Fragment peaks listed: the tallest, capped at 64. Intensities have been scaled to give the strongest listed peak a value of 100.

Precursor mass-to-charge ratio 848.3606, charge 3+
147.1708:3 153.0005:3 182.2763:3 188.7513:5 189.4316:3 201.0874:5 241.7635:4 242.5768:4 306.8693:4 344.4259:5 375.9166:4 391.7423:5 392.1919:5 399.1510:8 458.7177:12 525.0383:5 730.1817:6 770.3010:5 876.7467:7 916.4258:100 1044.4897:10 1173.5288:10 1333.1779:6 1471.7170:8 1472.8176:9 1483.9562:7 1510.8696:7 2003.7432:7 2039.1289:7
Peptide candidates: {"EADTEANHTESGQEGAPEEVADEK": 0.60, "something unlisted": 0.40}
Fragment ions: 201.0874 = b2+, 399.1510 = b4-H2O+, 458.7177 = y8++, 770.3010 = b15-NH3++, 916.4258 = y8+, 1044.4897 = y10+, 1173.5288 = y11+

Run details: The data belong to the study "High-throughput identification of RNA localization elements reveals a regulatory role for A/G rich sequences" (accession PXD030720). Sample source (organism): Mus musculus. Sample conditions: material: RNA pull-down eluate from differentiated neuronal cell lysate; extract: desthiobiotinylated RNA affinity purification. Digested with trypsin. Instrument = Q Exactive HF. Multiply charged fragments may be listed at their singly charged m/z, since the data were charge-deconvoluted.